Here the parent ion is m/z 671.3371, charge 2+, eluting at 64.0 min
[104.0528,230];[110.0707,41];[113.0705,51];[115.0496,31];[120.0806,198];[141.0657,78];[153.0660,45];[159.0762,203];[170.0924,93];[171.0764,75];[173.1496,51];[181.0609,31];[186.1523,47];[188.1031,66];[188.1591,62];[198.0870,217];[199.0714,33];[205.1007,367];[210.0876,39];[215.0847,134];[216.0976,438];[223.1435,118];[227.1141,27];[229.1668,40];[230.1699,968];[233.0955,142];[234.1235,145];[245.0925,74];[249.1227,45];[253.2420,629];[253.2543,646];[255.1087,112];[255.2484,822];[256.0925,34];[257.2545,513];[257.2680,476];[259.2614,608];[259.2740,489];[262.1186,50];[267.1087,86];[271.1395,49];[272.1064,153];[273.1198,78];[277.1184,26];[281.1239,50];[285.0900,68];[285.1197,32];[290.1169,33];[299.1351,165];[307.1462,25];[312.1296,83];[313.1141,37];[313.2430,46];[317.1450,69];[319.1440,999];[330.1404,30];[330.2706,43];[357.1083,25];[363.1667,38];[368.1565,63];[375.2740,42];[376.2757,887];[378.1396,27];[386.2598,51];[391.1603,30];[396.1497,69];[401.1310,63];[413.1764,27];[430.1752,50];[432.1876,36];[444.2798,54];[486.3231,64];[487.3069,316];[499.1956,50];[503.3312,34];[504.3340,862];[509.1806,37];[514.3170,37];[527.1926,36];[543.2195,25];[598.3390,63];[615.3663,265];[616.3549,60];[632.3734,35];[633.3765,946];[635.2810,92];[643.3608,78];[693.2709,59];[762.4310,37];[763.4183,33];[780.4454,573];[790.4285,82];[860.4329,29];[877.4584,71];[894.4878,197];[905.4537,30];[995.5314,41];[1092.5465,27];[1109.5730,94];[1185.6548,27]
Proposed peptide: MTGGTNFEQK[TMT6plex] (0.99)
Chemical formula: C54[13C]4H93N14[15N]O19S
Calculated mass: 1340.6597 Da
Mass error: -0.1 ppm
Protein's organism: Mytilus galloprovincialis
Neutral mass: 1340.660 Da
Labelled peaks: {"376.2757": "y1", "504.3340": "y2", "633.3765": "y3", "780.4454": "y4", "894.4878": "y5", "995.5314": "y6", "1109.5730": "y8", "233.0955": "b2", "290.1169": "b3", "486.3231": "y2-18", "487.3069": "y2-17", "615.3663": "y3-18", "616.3549": "y3-17", "762.4310": "y4-18", "763.4183": "y4-17", "877.4584": "y5-17", "1092.5465": "y8-17", "215.0847": "b2-18", "272.1064": "b3-18", "430.1752": "b5-18", "205.1007": "a2", "262.1186": "a3", "198.0870": "int. TGG-18", "216.0976": "int. TGG", "255.1087": "int. GTN-18", "273.1198": "int. GTN", "317.1450": "int. TGGT", "330.1404": "int. GGTN", "363.1667": "int. TNF", "391.1603": "int. NFE", "104.0528": "immonium M", "120.0806": "immonium F", "230.1699": "tag ion"}

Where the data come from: The sample analysed here came from Mytilus galloprovincialis. The study tests how two cryoprotectants, dimethyl sulfoxide and ethylene glycol, affect Mediterranean mussel oocytes, either alone with flash freezing or followed by monitored slow freezing, against seawater controls. Oocytes from four females were split into five treatments. The 20 samples were TMT-labelled and pooled, so each run holds a mix of conditions. Sample conditions: material: oocytes; multiplexed conditions: seawater control, DMSO 1.5 M, ethylene glycol 1.5 M, each cryoprotectant with flash freezing or monitored slow freezing; fraction: 3. Proteolysis was carried out with trypsin. What were the spectra measured on? LTQ Orbitrap Elite.